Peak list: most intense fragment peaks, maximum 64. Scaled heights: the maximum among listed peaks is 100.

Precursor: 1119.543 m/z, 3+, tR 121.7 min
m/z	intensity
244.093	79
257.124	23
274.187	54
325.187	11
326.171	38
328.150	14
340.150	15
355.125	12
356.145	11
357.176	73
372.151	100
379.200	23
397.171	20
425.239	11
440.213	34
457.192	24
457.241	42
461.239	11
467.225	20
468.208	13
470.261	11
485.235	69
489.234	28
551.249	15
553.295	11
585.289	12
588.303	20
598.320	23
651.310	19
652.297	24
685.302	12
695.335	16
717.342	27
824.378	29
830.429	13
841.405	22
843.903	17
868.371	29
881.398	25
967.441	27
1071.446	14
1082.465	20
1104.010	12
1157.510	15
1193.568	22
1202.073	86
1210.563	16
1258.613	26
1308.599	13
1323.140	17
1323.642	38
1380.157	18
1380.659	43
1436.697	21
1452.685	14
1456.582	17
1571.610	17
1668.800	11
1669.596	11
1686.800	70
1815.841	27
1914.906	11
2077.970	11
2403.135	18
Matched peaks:
* 372.15 = b4
* 1202.07 = y21++
* 244.09 = int. QD
* 357.18 = int. QDI
* 1686.80 = y15
* 485.24 = b5
* 1380.66 = y24++ isotope
* 457.24 = a5
* 326.17 = int. PVE
* 1323.64 = y12
* 824.38 = b8-NH3
* 868.37 = y8
* 489.23 = int. PVEY
* 967.44 = y9
* 717.34 = int. PVEYVE
* 1815.84 = y16
* 1258.61 = y22++
* 652.30 = y6
* 257.12 = b3
* 379.20 = y3
* 598.32 = b6
* 841.41 = b8
* 1193.57 = y21-NH3++
* 1436.70 = y25++
* 588.30 = int. PVEYV
* 1082.47 = y10
* 467.23 = b5-H2O
* 1380.16 = y24++
* 2403.14 = y21
* 843.90 = y15++
* 1323.14 = y23++
* 1210.56 = y11
* 695.34 = b7-NH3
* 551.25 = y5
* 1452.69 = y13
* 468.21 = b5-NH3
* 1104.01 = y19++
* 355.13 = b4-NH3
* 2077.97 = y18
* 470.26 = int. QDIL
* 1668.80 = y15-H2O
* 1914.91 = y17
Plausible peptides:
- GAQDILNELPVEYVEPHELKDVSETGDMTK - 99%
Calculated monoisotopic mass: 3355.6130 Da
Intensity explained: 77%
Backbone bonds with an ion: 21 of 29
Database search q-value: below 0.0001
Species: Dicentrarchus labrax
Order not shown by the fragments: G1-Q3, P10-V11, P16-H17, S23-E24, G26-D27, M28-K30

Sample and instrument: Species sampled: Dicentrarchus labrax. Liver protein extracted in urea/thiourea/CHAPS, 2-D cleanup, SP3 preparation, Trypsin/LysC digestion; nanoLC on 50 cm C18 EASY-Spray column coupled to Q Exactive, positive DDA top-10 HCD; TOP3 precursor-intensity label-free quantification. Experimental condition: material: liver; time: 85 days of feeding. Digest: trypsin. Data acquired on Q Exactive.